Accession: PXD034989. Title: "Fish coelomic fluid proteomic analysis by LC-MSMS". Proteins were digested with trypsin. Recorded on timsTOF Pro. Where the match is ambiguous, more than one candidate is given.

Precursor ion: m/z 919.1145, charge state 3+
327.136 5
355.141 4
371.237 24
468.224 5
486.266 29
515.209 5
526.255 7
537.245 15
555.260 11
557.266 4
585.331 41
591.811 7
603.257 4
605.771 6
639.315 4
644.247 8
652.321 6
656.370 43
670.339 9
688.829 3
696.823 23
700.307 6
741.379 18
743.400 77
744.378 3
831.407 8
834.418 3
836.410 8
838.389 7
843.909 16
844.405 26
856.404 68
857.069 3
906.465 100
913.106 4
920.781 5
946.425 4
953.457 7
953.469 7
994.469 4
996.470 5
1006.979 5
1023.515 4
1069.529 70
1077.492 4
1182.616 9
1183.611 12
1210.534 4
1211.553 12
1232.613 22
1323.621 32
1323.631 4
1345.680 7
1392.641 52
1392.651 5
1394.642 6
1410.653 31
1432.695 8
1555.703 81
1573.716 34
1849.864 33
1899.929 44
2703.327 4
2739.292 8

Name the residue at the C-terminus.
Arginine, R.

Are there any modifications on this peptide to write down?
Yes, record carbamidomethylation on C12.

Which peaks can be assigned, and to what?
  371.237 y3+ +PVR
  486.266 y4+ +D
  585.331 y5+ +V
  656.370 y6+ +A
  743.400 y7+ +S
  906.465 y8+ +Y
  1069.529 y9+ +Y
  1182.616 y10+ +L
  591.811 y10++
  1345.680 y11+ +Y
  1432.695 y12+ +S
  1899.929 y16+
  670.339 b7+
  741.379 b8+ +A
  856.404 b9+ +D
  953.457 b10+ +P
  1210.534 b12+ +PC[Carbamidomethyl]
  1323.621 b13+ +L
  1410.653 b14+ +S
  1573.716 b15+ +Y
  1849.864 b17+ +LY
  844.405 y14-H2O++
  838.389 b9-H2O+
  1392.651 b14-H2O+
  1555.703 b15-H2O+
  913.106 prec-H2O+++
  327.136 internal YY
  355.141 internal PPC[Carbamidomethyl]
  468.224 internal PPC[Carbamidomethyl]L
  555.260 internal PPC[Carbamidomethyl]LS
  1183.611 y10+ isotope

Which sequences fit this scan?
VIEGPSSADPPC[Carbamidomethyl]LSYLYYSAVDPVR
Confidence in the match: very high

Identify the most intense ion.
The signal at m/z 906.465 is annotated y8+: the last 8 residues (YSAVDPVR), charge 1+.

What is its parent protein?
ferroxidase (A0A8C1KZZ5, Cyprinus carpio), residues 519 to 543 (not unique: other genes encoding it, 5).

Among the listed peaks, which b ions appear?
b7, b8, b9, b10, b12, b13, b14, b15 and b17.